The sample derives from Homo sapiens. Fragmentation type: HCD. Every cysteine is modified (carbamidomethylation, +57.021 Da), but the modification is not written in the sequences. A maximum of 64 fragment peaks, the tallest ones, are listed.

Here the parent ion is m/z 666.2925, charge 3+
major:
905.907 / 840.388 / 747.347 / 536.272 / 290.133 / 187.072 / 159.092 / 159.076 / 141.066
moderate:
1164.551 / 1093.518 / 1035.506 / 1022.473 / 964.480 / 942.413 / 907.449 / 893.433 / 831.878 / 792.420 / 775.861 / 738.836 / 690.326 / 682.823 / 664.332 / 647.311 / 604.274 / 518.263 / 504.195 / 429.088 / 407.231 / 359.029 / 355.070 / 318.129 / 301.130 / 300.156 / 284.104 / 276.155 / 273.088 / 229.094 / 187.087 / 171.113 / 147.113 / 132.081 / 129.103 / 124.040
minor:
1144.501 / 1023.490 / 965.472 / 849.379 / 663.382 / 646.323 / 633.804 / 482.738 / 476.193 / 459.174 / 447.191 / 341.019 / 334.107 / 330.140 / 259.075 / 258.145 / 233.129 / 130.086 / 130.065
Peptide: GEMWNNTAADDKQPYEK
ID confidence: confident, 99%
PTMs: none; Chemical formula: C85H125N23O31S; Theoretical neutral mass: 1995.8633 Da; From protein: High mobility group protein B1 (HMGB1, P09429); Species: Homo sapiens; Neutral mass: 1995.856 Da; Order taken from the database: G1-E2, N6-T7, P14-Y15
Matched peaks:
y1-H2O+: 129.103
y1-NH3+: 130.086
y1+: 147.113
a2+: 159.076
imm. W: 159.092
b2+: 187.072
int. NN: 229.094
y2-H2O+: 258.145
y2+: 276.155
int. MW-CO: 290.133
int. WN: 301.130
int. MW: 318.129
int. NNT: 330.140
a4+: 476.193
b4+: 504.195
y4-H2O+: 518.263
y4+: 536.272
y15+++: 604.274
y5-H2O+: 646.323
y5-NH3+: 647.311
y5+: 664.332
y12++: 690.326
y13-NH3++: 738.836
y13++: 747.347
y6+: 792.420
y14-NH3++: 831.878
y14++: 840.388
y15++: 905.907
y7+: 907.449
y8+: 1022.473
y9+: 1093.518
y10+: 1164.551